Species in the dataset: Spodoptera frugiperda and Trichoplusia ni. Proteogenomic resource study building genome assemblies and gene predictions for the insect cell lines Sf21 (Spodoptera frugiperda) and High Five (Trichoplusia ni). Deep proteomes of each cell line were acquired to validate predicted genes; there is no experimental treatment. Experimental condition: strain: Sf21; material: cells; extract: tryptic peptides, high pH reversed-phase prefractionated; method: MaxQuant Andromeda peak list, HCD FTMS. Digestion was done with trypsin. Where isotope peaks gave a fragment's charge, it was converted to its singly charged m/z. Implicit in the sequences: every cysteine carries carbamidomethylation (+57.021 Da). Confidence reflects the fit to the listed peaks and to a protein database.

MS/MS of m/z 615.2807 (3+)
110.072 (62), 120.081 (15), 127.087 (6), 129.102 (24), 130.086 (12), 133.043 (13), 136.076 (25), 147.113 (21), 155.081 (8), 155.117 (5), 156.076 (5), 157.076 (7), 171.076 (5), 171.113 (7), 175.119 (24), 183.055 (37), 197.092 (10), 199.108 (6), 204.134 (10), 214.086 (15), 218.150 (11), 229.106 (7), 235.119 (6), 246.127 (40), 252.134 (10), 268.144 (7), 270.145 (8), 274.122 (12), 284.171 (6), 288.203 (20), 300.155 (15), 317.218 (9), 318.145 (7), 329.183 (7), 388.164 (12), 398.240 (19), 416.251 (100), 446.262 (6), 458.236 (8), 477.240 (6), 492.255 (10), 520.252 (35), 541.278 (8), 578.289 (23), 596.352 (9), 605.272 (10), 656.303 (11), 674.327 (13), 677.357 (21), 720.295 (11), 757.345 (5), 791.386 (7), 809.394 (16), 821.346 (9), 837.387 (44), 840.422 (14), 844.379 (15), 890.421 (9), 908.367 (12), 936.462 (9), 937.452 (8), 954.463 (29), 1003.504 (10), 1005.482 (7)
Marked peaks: y1 (147.113), y2 (284.171), y4 (458.236), y5 (605.272), y6 (720.295), y7 (821.346), y8 (908.367), b2 (197.092), b5 (520.252), b7 (674.327), b8 (837.387), b9 (936.462), y1-H2O (129.102), y1-NH3 (130.086), y6-CH4SO (656.303), y7-CH4SO (757.345), y8-CH4SO (844.379), b6-H2O²⁺ (300.155), b10-H2O (1005.482), a5 (492.255), a8 (809.394), internal PGY (318.145), H immonium (110.072), Y immonium (136.076)
Plausible peptides:
- VN(-17.03)SVHPGYVSTDM(+15.99)SSHK [leaning, 70%]